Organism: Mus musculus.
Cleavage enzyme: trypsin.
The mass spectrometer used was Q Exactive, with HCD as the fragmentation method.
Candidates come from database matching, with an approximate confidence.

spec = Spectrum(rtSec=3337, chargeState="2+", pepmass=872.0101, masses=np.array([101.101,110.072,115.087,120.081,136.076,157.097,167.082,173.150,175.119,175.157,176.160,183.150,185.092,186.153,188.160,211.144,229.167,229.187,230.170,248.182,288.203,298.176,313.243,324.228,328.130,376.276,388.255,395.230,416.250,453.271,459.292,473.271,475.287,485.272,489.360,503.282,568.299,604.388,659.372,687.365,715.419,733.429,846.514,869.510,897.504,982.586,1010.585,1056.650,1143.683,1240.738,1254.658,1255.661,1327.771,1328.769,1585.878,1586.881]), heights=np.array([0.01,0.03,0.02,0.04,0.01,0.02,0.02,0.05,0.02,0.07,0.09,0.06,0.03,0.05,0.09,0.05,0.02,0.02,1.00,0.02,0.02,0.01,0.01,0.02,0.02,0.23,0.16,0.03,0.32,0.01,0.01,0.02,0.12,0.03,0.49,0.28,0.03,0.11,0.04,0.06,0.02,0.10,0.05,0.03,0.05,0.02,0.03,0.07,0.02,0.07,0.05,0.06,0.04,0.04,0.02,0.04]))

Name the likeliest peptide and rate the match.
(+229.16)-WSPSPLIEDLK(+229.16) [very strong, 99%]

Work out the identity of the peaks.
157.097 → SP-CO internal
167.082 → SP-H2O internal
183.150 → PL-CO internal
185.092 → SP internal
211.144 → PL internal
230.170 → cleaved tag
298.176 → SPL internal
324.228 → PLI internal
376.276 → y1+
388.255 → a1+
395.230 → PSPL internal
416.250 → b1+
453.271 → PLIE internal
475.287 → a2+
485.272 → b2-H2O+
489.360 → y2+
503.282 → b2+
568.299 → PLIED internal
604.388 → y3+
659.372 → a4+
687.365 → b4+
715.419 → y4-H2O+
733.429 → y4+
846.514 → y5+
869.510 → a6+
897.504 → b6+
1010.585 → b7+
1056.650 → y7+
1143.683 → y8+
1240.738 → y9+
1254.658 → b9+
1255.661 → b9+ 13C
1327.771 → y10+
1328.769 → y10+ 13C

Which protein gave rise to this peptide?
Acyl-CoA dehydrogenase family member 10 (Acad10, Q8K370), residues 695 to 705; number of other genes with the same peptide: 1.